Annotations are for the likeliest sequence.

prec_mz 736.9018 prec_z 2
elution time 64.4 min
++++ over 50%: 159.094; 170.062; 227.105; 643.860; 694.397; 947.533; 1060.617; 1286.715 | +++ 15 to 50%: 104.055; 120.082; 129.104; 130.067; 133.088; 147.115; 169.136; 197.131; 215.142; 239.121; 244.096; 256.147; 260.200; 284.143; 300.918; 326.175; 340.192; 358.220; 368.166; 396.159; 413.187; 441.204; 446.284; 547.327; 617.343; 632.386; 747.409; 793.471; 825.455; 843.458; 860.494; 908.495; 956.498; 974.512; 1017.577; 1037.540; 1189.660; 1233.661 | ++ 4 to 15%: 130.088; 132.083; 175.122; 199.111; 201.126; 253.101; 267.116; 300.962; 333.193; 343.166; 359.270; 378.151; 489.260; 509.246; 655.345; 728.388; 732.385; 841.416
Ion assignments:
147.12,y1
260.20,y2
359.27,y3
632.39,y5
747.41,y6
860.49,y7
947.53,y8
1060.62,y9
1189.66,y10
1286.72,y11
643.86,y11^2
284.14,b2
413.19,b3
841.42,b7
129.10,y1-H2O
130.09,y1-NH3
256.15,a2
728.39,precursor-NH3^2
340.19,internal PEI
159.09,Imm-W
ID: WPEISLDWSVLK, probability 0.99
Elemental formula: C71H105N15O19 | Calculated monoisotopic mass: 1471.7711 Da | Precursor mass error: +12.2 ppm | Share of listed intensity explained: 40% | Backbone bonds with an ion: 10 of 11 | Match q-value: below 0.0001 | Measured neutral mass: 1471.789 Da

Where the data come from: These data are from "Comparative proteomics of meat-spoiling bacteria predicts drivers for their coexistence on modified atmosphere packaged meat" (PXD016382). Proteins were proteolysed with trypsin. Instrument used: Q Exactive HF-X. Fragmentation used: HCD.